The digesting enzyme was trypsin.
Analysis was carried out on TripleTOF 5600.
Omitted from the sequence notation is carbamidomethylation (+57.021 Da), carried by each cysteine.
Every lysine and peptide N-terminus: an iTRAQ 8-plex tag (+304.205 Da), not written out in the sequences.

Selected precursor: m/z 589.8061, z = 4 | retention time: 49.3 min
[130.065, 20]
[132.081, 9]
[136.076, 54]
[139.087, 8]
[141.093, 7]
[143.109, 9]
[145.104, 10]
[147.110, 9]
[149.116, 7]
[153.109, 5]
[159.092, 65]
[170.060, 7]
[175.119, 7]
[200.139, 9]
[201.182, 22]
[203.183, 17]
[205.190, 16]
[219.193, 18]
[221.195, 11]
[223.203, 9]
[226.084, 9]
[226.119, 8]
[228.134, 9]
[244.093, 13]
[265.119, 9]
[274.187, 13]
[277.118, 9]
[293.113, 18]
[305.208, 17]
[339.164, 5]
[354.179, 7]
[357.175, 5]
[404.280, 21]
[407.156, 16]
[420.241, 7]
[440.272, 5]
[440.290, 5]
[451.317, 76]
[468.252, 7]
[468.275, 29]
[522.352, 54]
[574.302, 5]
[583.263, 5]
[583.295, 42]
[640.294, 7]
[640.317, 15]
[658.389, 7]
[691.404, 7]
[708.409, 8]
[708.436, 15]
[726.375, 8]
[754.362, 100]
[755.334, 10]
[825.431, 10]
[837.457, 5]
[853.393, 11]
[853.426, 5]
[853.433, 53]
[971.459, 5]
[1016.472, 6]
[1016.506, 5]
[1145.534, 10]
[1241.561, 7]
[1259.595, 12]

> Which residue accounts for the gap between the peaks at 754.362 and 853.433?
Between the peaks lies a gap of 99.071, matching valine (V), for which the residue mass is 99.068.

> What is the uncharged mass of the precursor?
Applying (m/z − 1.00728) × 4 yields 2355.195 Da.

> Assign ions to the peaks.
136.076 is immonium Y | 159.092 is immonium W | 200.139 is NL-CO internal | 228.134 is NL internal | 244.093 is EN internal | 265.119 is YE-CO internal | 277.118 is FE internal | 293.113 is YE internal | 339.164 is ENL-H2O internal | 357.175 is ENL internal | 407.156 is YEN internal | 451.317 is y1 | 468.275 is b1 | 522.352 is y2 | 583.295 is b2 | 640.317 is b3 | 691.404 is y3-NH3 | 708.436 is y3 | 726.375 is a4 | 754.362 is b4 | 853.433 is b5 | 1016.506 is b6 | 1145.534 is b7 | 1241.561 is b8-H2O | 1259.595 is b8

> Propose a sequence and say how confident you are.
YDGNVYENLFEWAK [near certain]

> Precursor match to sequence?
The calculated value is m/z 589.8072, and the resulting error is -1.9 ppm.

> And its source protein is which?
Acyl-coenzyme A oxidase (ACOX1, A0ABI8AGI4), residues 556 to 569.

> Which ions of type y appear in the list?
y1, y2 and y3.

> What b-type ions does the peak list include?
b1, b2, b3, b4, b5, b6, b7 and b8.